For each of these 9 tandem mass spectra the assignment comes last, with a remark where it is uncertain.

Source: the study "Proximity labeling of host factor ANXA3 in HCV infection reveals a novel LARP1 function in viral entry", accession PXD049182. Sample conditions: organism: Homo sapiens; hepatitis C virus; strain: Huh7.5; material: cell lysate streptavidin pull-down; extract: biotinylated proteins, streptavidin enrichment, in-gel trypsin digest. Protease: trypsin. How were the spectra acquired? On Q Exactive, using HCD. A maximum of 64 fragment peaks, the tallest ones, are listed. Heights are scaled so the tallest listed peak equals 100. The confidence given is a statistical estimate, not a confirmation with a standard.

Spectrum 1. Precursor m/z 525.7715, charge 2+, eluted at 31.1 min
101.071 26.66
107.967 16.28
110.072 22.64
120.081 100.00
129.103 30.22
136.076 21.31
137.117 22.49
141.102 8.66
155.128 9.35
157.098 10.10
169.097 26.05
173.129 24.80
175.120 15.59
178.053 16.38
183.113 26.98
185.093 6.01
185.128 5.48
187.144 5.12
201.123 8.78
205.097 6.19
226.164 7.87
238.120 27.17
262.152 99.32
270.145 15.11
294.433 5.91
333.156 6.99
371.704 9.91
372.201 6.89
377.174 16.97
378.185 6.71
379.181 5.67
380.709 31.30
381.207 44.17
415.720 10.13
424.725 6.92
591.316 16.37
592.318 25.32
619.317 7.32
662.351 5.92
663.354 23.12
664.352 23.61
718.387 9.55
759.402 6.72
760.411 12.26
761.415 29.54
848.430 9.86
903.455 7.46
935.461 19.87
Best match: FGQVYTEAK(+8.01) (90%)
Calculated mass: 1049.5273 Da | Precursor mass error: +1.1 ppm | Intensity explained: 24%
What each peak is: 101.071: immonium Q | 120.081: immonium F | 136.076: immonium Y | 137.117: y1-18 | 155.128: y1 | 205.097: b2 | 226.164: y2 | 333.156: b3 | 619.317: y5 | 718.387: y6

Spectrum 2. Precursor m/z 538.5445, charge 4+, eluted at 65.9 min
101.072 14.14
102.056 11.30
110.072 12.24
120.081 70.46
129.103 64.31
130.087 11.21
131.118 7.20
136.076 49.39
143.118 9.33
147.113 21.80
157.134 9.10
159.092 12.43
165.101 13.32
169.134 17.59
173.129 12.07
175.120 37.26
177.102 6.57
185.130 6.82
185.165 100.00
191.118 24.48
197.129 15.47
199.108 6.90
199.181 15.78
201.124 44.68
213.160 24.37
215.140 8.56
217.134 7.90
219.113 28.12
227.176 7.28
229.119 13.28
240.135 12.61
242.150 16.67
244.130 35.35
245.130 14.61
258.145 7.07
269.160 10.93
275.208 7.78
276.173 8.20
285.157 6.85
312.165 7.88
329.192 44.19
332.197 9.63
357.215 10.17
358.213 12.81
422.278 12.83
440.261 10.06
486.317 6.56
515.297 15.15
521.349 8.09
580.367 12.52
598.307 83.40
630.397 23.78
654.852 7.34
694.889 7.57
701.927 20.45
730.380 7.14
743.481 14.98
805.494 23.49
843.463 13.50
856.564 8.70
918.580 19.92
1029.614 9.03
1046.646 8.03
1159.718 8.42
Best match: DLEKPFLLPVEAVYSVPGR with a sodium ion in place of a proton (+21.982 Da); the site is not settled (40%); alternatively other (60%)
What each peak is: 102.056: immonium E | 120.081: immonium F | 136.076: immonium Y | 165.101: y3^2 | 175.120: y1 | 201.124: a2 | 229.119: b2 | 312.165: y3-17 | 329.192: y3 | 358.213: int. PFL | 515.297: y5 | 598.307: y11^2 | 654.852: y12^2 | 730.380: b6 | 843.463: b7

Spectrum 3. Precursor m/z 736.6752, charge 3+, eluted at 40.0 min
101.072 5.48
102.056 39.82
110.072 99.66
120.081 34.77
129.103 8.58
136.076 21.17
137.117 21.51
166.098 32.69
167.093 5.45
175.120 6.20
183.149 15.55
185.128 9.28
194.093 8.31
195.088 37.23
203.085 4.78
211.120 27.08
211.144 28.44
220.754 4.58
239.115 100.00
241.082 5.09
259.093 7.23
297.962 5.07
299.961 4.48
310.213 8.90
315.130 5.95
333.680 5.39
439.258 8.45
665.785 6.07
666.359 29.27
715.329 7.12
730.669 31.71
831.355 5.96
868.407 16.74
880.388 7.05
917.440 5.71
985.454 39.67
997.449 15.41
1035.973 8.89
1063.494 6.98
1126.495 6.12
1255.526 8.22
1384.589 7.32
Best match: HTPLVEFEEEESDK(+8.01)R(+10.01)ESE (99%)
Calculated mass: 2206.9985 Da | Precursor mass error: +2.4 ppm | Intensity explained: 71%
What each peak is: 102.056: immonium E | 110.072: immonium H | 120.081: immonium F | 183.149: int. PL-28 | 211.120: a2 | 211.144: int. PL | 239.115: b2 | 241.082: int. EE-18 | 259.093: int. EE | 310.213: int. PLV | 333.680: y5^2 | 666.359: y5 | 730.669: parent-18^3 | 868.407: y7 | 880.388: y14^2 | 985.454: y16^2 | 997.449: y8 | 1035.973: y17^2 | 1126.495: y9 | 1255.526: y10 | 1384.589: y11

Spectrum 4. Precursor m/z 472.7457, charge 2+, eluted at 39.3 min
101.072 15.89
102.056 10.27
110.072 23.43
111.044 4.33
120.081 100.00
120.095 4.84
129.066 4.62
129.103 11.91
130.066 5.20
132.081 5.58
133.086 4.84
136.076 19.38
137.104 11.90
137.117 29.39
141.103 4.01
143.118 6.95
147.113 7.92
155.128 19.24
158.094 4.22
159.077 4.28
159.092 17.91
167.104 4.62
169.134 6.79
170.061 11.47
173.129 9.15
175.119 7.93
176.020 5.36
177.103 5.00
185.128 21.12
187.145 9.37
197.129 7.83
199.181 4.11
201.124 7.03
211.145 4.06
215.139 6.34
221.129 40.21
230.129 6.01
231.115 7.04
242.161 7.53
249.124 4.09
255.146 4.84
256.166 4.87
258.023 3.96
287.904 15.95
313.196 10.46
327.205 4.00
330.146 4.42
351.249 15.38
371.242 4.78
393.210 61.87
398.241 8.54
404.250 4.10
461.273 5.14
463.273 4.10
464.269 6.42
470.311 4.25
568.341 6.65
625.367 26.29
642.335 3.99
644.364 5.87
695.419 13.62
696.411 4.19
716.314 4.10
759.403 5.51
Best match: DGFGGLAAAR(+10.01) (85%); alternatively other (15%)
Calculated mass: 943.4751 Da | Precursor mass error: +1.8 ppm | Intensity explained: 24%
What each peak is: 120.081: immonium F | 185.128: y1 | 256.166: y2 | 327.205: y3 | 398.241: y4 | 568.341: y6 | 625.367: y7

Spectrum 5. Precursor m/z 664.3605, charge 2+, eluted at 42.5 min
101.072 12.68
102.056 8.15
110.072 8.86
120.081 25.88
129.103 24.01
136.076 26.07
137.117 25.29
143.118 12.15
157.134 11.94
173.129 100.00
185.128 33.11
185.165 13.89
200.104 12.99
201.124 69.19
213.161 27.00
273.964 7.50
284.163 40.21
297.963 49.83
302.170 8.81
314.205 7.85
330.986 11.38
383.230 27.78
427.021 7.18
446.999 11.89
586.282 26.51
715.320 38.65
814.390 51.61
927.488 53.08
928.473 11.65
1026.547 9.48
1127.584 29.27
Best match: SITVLVEGENTR(+10.01) (99%)
Calculated mass: 1326.7019 Da | Precursor mass error: +3.4 ppm | Intensity explained: 68%
What each peak is: 102.056: immonium E | 173.129: a2 | 185.128: y1 | 185.165: int. VL-28 | 201.124: b2 | 213.161: int. VL | 284.163: b3-18 | 302.170: b3 | 314.205: int. ITV | 383.230: b4-18 | 586.282: y5 | 715.320: y6 | 814.390: y7 | 927.488: y8 | 1026.547: y9 | 1127.584: y10

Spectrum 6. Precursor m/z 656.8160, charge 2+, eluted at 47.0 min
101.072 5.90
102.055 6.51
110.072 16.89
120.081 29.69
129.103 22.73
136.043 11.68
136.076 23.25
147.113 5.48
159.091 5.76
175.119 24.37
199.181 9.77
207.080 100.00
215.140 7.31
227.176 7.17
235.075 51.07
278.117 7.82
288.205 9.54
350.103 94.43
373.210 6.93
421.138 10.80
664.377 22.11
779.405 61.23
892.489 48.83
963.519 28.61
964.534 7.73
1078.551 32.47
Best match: M(+31.99)ADALDNYVIR (85%); alternatively other (15%)
Calculated mass: 1311.6129 Da | Precursor mass error: +3.5 ppm | Intensity explained: 79%
What each peak is: 136.043: a1 | 136.076: immonium Y | 175.119: y1 | 207.080: a2 | 235.075: b2 | 288.205: y2 | 350.103: b3 | 421.138: b4 | 664.377: y5 | 779.405: y6 | 892.489: y7 | 963.519: y8 | 1078.551: y9

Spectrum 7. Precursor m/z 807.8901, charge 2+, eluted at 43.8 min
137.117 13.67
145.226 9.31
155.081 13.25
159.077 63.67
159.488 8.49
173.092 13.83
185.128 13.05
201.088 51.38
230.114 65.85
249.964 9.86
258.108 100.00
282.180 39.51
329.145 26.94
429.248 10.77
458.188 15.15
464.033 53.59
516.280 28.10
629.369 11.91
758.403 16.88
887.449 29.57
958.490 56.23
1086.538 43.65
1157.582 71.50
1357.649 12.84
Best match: GAEAEAR(+0.98)SSTHGRER (35%); alternatively other (65%)
What each peak is: 173.092: int. AE-28 | 201.088: int. AE | 230.114: a3 | 258.108: b3 | 329.145: b4 | 458.188: b5 | 1086.538: y9 | 1157.582: y10 | 1357.649: y12

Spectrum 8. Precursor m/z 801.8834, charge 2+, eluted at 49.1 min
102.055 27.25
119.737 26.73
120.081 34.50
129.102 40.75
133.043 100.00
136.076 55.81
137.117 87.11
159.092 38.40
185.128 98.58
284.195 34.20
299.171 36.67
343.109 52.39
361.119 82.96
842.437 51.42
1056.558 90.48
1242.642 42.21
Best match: EAC(+57.02)WTISNITAGNR(+10.01) (85%); alternatively other (15%)
Calculated mass: 1601.7496 Da | Precursor mass error: +1.7 ppm | Intensity explained: 69%
What each peak is: 102.055: a1 | 133.043: immonium C(cam) | 159.092: immonium W | 185.128: y1 | 299.171: y2 | 343.109: b3-18 | 361.119: b3 | 842.437: y8 | 1056.558: y10 | 1242.642: y11

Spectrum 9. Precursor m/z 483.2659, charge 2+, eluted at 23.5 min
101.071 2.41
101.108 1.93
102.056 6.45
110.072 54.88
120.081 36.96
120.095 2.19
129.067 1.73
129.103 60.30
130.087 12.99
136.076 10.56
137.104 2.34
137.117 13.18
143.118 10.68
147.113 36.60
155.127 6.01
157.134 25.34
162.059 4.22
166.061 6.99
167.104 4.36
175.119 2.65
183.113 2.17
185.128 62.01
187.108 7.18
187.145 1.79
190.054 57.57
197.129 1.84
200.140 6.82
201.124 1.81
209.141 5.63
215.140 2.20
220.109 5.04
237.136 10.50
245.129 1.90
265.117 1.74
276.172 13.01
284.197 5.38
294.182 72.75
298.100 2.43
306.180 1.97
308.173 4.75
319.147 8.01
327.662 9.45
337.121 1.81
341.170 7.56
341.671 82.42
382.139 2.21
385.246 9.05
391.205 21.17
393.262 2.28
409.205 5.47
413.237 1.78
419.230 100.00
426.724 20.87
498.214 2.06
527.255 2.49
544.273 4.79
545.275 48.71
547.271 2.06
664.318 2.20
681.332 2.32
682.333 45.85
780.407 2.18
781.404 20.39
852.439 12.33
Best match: IAVHC(+57.02)TVR(+10.01) (99%)
Calculated mass: 964.5152 Da | Precursor mass error: +2.1 ppm | Intensity explained: 44%
What each peak is: 110.072: immonium H | 157.134: a2 | 183.113: int. TV-18 | 185.128: b2 | 201.124: int. TV | 209.141: int. VH-28 | 237.136: int. VH | 284.197: b3 | 298.100: int. HC(+57.02) | 308.173: int. AVH | 341.671: b6^2 | 385.246: y3 | 391.205: b7^2 | 426.724: y7^2 | 498.214: int. VHC(+57.02)T | 545.275: y4 | 664.318: b6-18 | 682.333: b6 | 781.404: b7 | 852.439: y7